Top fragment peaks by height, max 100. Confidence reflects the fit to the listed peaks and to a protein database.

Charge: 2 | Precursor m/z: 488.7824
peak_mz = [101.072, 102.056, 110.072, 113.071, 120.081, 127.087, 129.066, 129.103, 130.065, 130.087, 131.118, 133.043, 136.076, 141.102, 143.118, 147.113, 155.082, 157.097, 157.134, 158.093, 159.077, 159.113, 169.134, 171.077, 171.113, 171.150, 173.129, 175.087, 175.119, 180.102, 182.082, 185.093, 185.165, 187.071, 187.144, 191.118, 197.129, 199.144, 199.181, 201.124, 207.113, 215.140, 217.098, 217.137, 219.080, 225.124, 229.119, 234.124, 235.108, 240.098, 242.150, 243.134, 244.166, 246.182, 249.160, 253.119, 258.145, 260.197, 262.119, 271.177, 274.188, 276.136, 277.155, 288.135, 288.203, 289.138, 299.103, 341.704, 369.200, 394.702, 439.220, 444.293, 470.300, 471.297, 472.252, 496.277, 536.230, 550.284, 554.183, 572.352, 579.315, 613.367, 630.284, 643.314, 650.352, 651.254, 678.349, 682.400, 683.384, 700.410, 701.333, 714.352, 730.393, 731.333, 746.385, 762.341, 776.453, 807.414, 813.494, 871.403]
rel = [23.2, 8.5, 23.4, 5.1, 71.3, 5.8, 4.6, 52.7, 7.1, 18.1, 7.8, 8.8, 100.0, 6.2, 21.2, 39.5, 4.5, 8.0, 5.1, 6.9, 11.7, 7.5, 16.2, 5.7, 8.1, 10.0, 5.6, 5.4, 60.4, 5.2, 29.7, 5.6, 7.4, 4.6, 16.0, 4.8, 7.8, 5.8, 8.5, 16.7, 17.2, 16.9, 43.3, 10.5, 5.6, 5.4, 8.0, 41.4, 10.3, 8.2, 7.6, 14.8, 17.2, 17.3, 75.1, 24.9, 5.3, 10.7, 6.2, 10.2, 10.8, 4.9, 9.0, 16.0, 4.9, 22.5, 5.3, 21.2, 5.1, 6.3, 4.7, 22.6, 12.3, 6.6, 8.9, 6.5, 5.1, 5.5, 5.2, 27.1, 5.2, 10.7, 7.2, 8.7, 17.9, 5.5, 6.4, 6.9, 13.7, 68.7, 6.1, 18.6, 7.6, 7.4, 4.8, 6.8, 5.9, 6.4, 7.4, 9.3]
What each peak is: y1 +R 175.119; y2 +V 274.188; y4 +GL 444.293; y5 +Q 572.352; y6 +Q 700.410; y7 +I 813.494; b2 +YI 277.155; y1-NH3 158.093; y6-NH3 683.384; a2 249.160; imm(Q) 101.072; imm(Y) 136.076
Matches:
- YIQQGLVR - 99%
Modifications: none | Chemical formula: C44H73N13O12 | Calculated monoisotopic mass: 975.5502 Da | Error: +0.1 ppm | Source protein: Guanine nucleotide exchange factor for Rab-3A (Rab3il1, Q8VDV3) | Position in protein: 347-354 | Species: Mus musculus | Measured neutral mass: 975.550 Da

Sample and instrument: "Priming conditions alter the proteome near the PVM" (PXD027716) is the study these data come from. This sample is of Mus musculus origin. Sample conditions: strain: T. gondii ME49 expressing GFP and luciferase; material: bone marrow-derived dendritic cells; treatment: Toxoplasma gondii infection; time: 2 h post-infection. Digestion was done with trypsin. Fragmentation was carried out by HCD, with Q Exactive HF as the instrument.